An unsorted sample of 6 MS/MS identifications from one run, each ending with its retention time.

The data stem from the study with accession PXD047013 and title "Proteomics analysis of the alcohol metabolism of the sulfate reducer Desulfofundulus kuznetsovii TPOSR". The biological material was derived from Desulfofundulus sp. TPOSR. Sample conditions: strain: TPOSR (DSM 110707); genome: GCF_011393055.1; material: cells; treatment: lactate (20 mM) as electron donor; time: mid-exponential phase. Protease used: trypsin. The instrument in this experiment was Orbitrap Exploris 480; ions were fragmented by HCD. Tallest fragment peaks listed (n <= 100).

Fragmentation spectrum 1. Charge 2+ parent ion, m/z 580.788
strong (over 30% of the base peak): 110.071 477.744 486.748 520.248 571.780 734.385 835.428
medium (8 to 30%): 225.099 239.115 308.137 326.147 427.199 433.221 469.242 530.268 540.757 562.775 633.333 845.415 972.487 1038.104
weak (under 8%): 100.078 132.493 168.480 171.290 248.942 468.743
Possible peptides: {"TSHTTISGGGSR": "99%"}
Annotated peaks:
y5	433.221
y6	520.248
y7	633.333
y8	734.385
y9	835.428
y10	972.487
y10(2+)	486.748
y11(2+)	530.268
b3	326.147
b4	427.199
y10-18(2+)	477.744
b3-18	308.137
precursor-18(2+)	571.780
SH internal	225.099
HT internal	239.115
immonium H	110.071
Retention time: 7.4 min

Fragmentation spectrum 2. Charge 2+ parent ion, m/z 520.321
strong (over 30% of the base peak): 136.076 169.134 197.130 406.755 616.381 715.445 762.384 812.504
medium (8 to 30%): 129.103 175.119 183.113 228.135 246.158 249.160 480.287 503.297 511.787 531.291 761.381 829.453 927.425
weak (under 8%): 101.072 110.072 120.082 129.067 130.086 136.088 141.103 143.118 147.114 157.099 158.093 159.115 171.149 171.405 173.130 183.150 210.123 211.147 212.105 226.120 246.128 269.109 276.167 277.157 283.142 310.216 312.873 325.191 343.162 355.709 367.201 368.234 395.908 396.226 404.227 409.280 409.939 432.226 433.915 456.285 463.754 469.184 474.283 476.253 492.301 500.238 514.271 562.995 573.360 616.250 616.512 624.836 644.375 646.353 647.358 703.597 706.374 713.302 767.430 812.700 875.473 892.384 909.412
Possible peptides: {"GAVPVIVQTR": "99%"}
Annotated peaks:
y1	175.119
y2	276.167
y3	404.227
y4	503.297
y5	616.381
y6	715.445
y7	812.504
y7(2+)	406.755
y8(2+)	456.285
b2	129.067
b3	228.135
b4	325.191
y1-17	158.093
b3-18	210.123
a2	101.072
VP-28 internal	169.134
VP internal	197.130
PVI internal	310.216
VPVI internal	409.280
Retention time: 21.3 min

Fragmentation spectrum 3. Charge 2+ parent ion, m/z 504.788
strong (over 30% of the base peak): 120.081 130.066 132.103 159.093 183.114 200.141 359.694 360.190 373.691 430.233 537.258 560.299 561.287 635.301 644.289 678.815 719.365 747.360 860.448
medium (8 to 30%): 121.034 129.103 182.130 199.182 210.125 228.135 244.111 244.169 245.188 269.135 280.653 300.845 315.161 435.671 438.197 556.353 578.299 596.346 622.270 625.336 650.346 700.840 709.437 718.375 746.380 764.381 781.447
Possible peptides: {"QVVGHGWLL": "98%"}
Annotated peaks:
y1	132.103
y2	245.188
y5	625.336
y7	781.447
b2	228.135
b6	578.299
b7	764.381
b2-18	210.125
b6-18	560.299
b6-17	561.287
b6-18(2+)	280.653
b7-18	746.380
b7-17	747.360
b7-18(2+)	373.691
b8-17	860.448
b8-18(2+)	430.233
a2	200.141
GW internal	244.111
immonium W	159.093
Retention time: 35.2 min

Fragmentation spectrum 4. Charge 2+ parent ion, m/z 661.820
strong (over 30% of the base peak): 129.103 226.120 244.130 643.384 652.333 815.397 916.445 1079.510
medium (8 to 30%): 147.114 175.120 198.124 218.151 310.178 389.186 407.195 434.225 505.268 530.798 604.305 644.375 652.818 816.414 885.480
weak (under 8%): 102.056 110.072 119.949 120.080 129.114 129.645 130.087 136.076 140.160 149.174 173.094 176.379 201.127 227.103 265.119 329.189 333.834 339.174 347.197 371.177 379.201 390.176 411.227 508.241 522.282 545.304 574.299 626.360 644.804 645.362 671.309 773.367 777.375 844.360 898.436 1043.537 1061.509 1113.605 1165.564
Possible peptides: {"N(deam)KYTYFASEAK": "98%"}
Annotated peaks:
y1	147.114
y2	218.151
y3	347.197
y4	434.225
y5	505.268
y6	652.333
y7	815.397
y8	916.445
y9	1079.510
y10(2+)	604.305
b2	244.130
b3	407.195
b4	508.241
b5	671.309
y1-18	129.103
y1-17	130.087
y2-17	201.127
y8-18	898.436
y9-18	1061.509
b2-18	226.120
b2-17	227.103
b3-18	389.186
a3	379.201
precursor-18(2+)	652.818
YT internal	265.119
immonium E	102.056
immonium F	120.080
immonium Y	136.076
Retention time: 22.1 min

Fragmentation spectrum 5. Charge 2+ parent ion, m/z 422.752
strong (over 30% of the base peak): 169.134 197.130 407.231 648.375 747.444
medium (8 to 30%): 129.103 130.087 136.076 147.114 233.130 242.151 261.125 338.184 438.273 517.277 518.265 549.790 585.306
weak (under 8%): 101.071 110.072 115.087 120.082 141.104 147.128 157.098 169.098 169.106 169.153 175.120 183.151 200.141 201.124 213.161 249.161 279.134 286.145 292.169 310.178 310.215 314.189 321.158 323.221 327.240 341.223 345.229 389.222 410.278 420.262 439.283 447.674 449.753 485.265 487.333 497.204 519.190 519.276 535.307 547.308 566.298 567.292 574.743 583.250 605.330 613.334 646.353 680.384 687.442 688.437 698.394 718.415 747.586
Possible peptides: {"PVLQPYK": "99%"}
Annotated peaks:
y1	147.114
y2	310.178
y3	407.231
y5	648.375
y6	747.444
b2	197.130
b3	310.215
b4	438.273
b6	698.394
y1-18	129.103
y1-17	130.087
y2-18	292.169
y3-18	389.222
y4-18	517.277
y4-17	518.265
b4-18	420.262
b6-18	680.384
a2	169.134
a4	410.278
VL internal	213.161
PY-28 internal	233.130
LQ internal	242.151
PY internal	261.125
VLQ internal	341.223
immonium Q	101.071
immonium Y	136.076
Retention time: 26.2 min

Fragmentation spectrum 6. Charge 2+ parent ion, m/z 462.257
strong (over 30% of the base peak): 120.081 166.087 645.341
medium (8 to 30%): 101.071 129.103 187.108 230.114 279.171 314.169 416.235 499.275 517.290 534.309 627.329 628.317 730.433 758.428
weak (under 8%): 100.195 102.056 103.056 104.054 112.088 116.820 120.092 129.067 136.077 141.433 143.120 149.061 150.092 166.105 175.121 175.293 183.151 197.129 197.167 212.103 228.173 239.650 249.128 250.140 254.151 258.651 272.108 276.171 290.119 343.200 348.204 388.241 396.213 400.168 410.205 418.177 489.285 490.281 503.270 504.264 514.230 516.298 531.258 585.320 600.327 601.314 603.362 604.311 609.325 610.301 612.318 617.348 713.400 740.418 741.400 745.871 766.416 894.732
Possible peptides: {"KVGMTQIF": "98%"}
Annotated peaks:
y1	166.087
y2	279.171
b2	228.173
b4	416.235
b5	517.290
b6	645.341
b7	758.428
b5-18	499.275
b5-18(2+)	250.140
b6-18	627.329
b6-17	628.317
b6-18(2+)	314.169
b7-18	740.418
b7-17	741.400
a4	388.241
a5	489.285
a6	617.348
a7	730.433
TQ-18 internal	212.103
TQ internal	230.114
GMT-18 internal	272.108
GMT internal	290.119
TQI internal	343.200
GMTQ internal	418.177
immonium Q	101.071
immonium M	104.054
immonium F	120.081
Retention time: 28.9 min